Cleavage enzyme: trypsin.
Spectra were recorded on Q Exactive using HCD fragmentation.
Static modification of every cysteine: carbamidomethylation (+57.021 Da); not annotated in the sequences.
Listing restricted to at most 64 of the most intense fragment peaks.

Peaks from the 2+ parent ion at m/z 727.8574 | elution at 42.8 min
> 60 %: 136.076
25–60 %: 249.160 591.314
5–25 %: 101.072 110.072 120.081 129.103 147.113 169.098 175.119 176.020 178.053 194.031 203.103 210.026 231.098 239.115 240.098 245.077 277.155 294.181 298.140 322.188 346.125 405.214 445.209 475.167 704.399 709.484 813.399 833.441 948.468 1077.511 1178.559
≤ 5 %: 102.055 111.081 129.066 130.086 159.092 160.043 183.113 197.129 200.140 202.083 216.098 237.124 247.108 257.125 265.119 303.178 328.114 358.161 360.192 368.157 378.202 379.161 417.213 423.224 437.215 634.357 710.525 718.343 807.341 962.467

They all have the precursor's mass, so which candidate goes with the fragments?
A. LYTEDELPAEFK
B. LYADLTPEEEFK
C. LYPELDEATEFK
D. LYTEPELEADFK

Option A. Matched fragment ions of the b and y series: 11 for A, 5 for B, 5 for C and 7 for D.

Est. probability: 0.99
Annotated peaks:
  147.113 y1
  294.181 y2
  423.224 y3
  591.314 y5
  704.399 y6
  833.441 y7
  948.468 y8
  1077.511 y9
  1178.559 y10
  277.155 b2
  378.202 b3
  129.103 y1-H2O
  130.086 y1-NH3
  405.214 y3-H2O
  360.192 b3-H2O
  249.160 a2
  169.098 internal PA
  203.103 internal TE-CO
  231.098 internal TE
  237.124 internal YT-CO
  245.077 internal ED
  247.108 internal YT-H2O
  265.119 internal YT
  298.140 internal PAE
  328.114 internal TED-H2O
  346.125 internal TED
  358.161 internal DEL
  445.209 internal PAEF
  475.167 internal TEDE
  102.055 immonium E
  120.081 immonium F
  136.076 immonium Y